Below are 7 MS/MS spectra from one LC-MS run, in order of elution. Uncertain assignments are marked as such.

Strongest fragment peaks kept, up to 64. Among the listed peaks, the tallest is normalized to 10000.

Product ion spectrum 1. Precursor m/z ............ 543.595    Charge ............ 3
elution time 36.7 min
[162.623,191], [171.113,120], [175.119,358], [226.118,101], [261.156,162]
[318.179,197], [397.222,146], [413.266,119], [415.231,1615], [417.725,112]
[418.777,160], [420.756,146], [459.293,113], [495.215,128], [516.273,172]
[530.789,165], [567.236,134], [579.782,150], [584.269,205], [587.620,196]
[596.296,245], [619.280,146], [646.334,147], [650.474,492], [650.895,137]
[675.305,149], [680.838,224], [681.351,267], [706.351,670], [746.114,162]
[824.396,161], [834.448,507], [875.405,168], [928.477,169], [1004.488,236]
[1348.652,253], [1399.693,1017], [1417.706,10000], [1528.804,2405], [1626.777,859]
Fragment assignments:
| m/z | ion |
|---|---|
| 261.16 | y3 |
| 318.18 | y4 |
| 415.23 | y5 |
| 706.35 | y7 |
| 834.45 | y8 |
| 417.73 | y8^2+ |
| 646.33 | y12^2+ |
| 171.11 | b2 |
| 1417.71 | y14-H3PO4 |
| 584.27 | b6-H3PO4 |
| 226.12 | internal QP |
Assignment: IGS(+79.97)TENIKYQPGGGK
ID confidence: fairly high
Alternatives: IGST(+79.97)ENIKYQPGGGK, very low
The site of the modification is ambiguous.
Calculated monoisotopic mass: 1627.7607 Da
Matched intensity: 60%

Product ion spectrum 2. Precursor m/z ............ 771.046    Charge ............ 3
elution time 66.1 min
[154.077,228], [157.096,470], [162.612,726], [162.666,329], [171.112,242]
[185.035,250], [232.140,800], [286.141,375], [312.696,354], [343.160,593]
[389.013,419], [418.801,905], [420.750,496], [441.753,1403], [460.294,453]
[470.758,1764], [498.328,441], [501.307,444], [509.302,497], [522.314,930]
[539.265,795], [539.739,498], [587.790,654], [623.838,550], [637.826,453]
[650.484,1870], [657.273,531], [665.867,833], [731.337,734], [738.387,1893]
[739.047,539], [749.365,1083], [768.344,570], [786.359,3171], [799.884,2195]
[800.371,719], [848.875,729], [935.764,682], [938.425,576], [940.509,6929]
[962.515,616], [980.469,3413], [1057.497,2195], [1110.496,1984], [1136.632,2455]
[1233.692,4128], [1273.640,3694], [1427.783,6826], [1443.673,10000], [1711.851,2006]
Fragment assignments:
| m/z | ion |
|---|---|
| 501.31 | y5 |
| 940.51 | y9 |
| 470.76 | y9^2+ |
| 1136.63 | y11 |
| 1233.69 | y12 |
| 665.87 | y13^2+ |
| 1427.78 | y14 |
| 522.31 | b5-H3PO4 |
| 786.36 | b7-H3PO4 |
| 980.47 | b9-H3PO4 |
| 539.27 | b10-H3PO4^2+ |
| 587.79 | b11-H3PO4^2+ |
| 1273.64 | b12-H3PO4 |
| 738.39 | precursor-H3PO4^3+ |
| 343.16 | internal VEN |
Assignment: KGPRT(+79.97)PS(+79.97)PPPPVPVENPVTGK
ID confidence: fairly high
Calculated monoisotopic mass: 2310.1174 Da
Matched intensity: 51%

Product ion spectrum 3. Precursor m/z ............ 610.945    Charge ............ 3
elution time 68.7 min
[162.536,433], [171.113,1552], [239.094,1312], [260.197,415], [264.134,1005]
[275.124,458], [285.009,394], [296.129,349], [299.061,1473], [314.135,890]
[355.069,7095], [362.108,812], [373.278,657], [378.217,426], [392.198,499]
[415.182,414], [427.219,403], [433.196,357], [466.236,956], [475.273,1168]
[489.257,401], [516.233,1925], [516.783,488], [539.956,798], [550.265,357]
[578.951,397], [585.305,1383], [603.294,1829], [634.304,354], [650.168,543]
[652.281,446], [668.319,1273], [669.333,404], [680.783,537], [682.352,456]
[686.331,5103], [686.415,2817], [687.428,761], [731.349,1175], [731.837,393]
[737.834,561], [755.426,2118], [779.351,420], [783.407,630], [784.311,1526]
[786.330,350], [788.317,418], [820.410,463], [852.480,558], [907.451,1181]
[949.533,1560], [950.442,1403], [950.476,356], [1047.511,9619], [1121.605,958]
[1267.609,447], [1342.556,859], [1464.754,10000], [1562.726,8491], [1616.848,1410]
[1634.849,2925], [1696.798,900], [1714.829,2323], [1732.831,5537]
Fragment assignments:
| m/z | ion |
|---|---|
| 260.20 | y2 |
| 373.28 | y3 |
| 686.42 | y6 |
| 950.48 | y8 |
| 1047.51 | y9 |
| 171.11 | b2 |
| 466.24 | b5 |
| 603.29 | b6 |
| 784.31 | b7 |
| 786.33 | b14^2+ |
| 755.43 | y7-H3PO4 |
| 378.22 | y7-H3PO4^2+ |
| 852.48 | y8-H3PO4 |
| 949.53 | y9-H3PO4 |
| 475.27 | y9-H3PO4^2+ |
| 1267.61 | y11-H3PO4 |
| 634.30 | y11-H3PO4^2+ |
| 731.35 | y13-H3PO4^2+ |
| 1562.73 | y14-H3PO4 |
| 686.33 | b7-H3PO4 |
| 392.20 | b8-H3PO4^2+ |
| 680.78 | b13-H3PO4^2+ |
| 275.12 | internal HH |
| 314.14 | internal PSE |
| 362.11 | internal PPS(+79.97) |
| 427.22 | internal PSEL |
| 433.20 | internal TGHH |
Assignment: GLTGHHT(+79.97)PPS(+79.97)PSELIK
ID confidence: fairly high
Calculated monoisotopic mass: 1829.8114 Da
Matched intensity: 46%

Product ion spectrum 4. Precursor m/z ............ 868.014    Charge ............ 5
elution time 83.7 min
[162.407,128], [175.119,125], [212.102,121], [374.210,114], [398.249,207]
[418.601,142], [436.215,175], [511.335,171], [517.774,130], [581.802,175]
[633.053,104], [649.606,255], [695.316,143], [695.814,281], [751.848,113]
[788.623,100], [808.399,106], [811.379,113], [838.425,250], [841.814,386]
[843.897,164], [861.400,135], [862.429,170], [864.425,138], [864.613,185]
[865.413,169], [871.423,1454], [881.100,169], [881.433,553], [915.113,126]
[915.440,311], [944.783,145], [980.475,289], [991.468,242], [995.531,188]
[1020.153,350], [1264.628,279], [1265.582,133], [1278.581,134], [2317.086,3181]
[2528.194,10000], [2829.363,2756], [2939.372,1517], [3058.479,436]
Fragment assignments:
| m/z | ion |
|---|---|
| 175.12 | y1 |
| 374.21 | y6^2+ |
| 862.43 | y7 |
| 991.47 | y8 |
| 695.32 | y12^2+ |
| 751.85 | y13^2+ |
| 808.40 | y14^2+ |
| 2317.09 | y20 |
| 2528.19 | y22 |
| 881.10 | y23^3+ |
| 2829.36 | y25 |
| 3058.48 | y27 |
| 1020.15 | y27^3+ |
| 398.25 | b3 |
| 511.34 | b4 |
| 1278.58 | b11 |
| 2939.37 | y26-H2O |
| 995.53 | b9-H3PO4 |
| 864.43 | precursor-H2O^5+ |
| 864.61 | precursor-NH3^5+ |
| 212.10 | internal PN |
Assignment: RLQLGTS(+79.97)QEGQTQSTLPNPC(+57.02)HGHLLLPEGDEDESSLRR
ID confidence: low
Alternatives: RLQLGT(+79.97)SQEGQTQSTLPNPC(+57.02)HGHLLLPEGDEDESSLRR, low
The site of the modification is ambiguous.

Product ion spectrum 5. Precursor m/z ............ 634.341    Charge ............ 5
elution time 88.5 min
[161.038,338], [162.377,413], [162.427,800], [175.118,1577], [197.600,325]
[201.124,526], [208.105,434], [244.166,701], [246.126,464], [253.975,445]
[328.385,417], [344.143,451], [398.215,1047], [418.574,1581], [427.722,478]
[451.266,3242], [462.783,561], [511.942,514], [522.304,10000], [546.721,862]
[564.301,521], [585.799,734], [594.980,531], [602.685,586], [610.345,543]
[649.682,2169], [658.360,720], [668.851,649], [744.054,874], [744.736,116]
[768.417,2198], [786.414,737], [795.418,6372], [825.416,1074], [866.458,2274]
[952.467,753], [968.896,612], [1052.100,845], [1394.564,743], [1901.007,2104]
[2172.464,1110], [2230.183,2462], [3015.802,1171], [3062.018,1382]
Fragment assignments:
| m/z | ion |
|---|---|
| 175.12 | y1 |
| 451.27 | y3 |
| 522.30 | y4 |
| 795.42 | y6 |
| 398.22 | y6^2+ |
| 866.46 | y7 |
| 610.35 | b11^2+ |
| 768.42 | b14-NH3^2+ |
Assignment: NSKPIHTTILNPHVHLIGEEAAC(+57.02)IAYIR
ID confidence: low

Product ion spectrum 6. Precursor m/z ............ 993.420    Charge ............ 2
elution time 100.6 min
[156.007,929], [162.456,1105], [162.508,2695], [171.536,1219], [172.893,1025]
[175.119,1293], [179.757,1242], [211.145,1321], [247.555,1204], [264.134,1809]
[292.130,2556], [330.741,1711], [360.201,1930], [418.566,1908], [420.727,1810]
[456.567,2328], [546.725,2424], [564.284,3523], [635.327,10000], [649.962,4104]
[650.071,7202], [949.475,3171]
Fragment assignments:
| m/z | ion |
|---|---|
| 175.12 | y1 |
| 360.20 | y3 |
| 564.28 | y5 |
| 635.33 | y6 |
| 949.48 | y9 |
| 292.13 | b2 |
| 264.13 | a2 |
Assignment: QYSQTS(+79.97)FDQSVAGFGQR
ID confidence: low
Alternatives: QYSQT(+79.97)SFDQSVAGFGQR, very low; QYSQTSFDQS(+79.97)VAGFGQR, very low; QYS(+79.97)QTSFDQSVAGFGQR, very low
The site of the modification is ambiguous.

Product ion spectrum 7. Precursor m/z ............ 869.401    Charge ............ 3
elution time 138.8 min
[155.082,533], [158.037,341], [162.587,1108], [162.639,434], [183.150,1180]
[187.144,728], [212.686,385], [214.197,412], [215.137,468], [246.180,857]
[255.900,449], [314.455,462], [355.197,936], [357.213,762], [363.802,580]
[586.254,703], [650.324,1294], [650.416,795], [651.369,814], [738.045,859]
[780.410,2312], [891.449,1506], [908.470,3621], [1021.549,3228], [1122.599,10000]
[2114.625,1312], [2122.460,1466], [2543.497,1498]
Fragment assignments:
| m/z | ion |
|---|---|
| 246.18 | y2 |
| 651.37 | y5 |
| 780.41 | y6 |
| 908.47 | y7 |
| 1021.55 | y8 |
| 1122.60 | y9 |
| 357.21 | y3-H2O |
| 891.45 | y7-NH3 |
| 155.08 | internal GP |
| 187.14 | internal IT-CO |
| 215.14 | internal IT |
Assignment: AKSMDSS(+79.97)DLSDGPITLQEYLEVK
ID confidence: very low
Alternatives: AKS(+79.97)MDSSDLSDGPITLQEYLEVK, very low; AKSMDS(+79.97)SDLSDGPITLQEYLEVK, very low; AKSMDSSDLS(+79.97)DGPITLQEYLEVK, very low
The site of the modification is ambiguous.

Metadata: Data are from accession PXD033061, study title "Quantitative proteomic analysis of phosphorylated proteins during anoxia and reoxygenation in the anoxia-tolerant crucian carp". The sample was taken from Carassius carassius. Sample details: material: brain; extract: phosphopeptides (TiO2 enrichment). Proteins were cut into peptides with trypsin. Spectrometer: Q Exactive.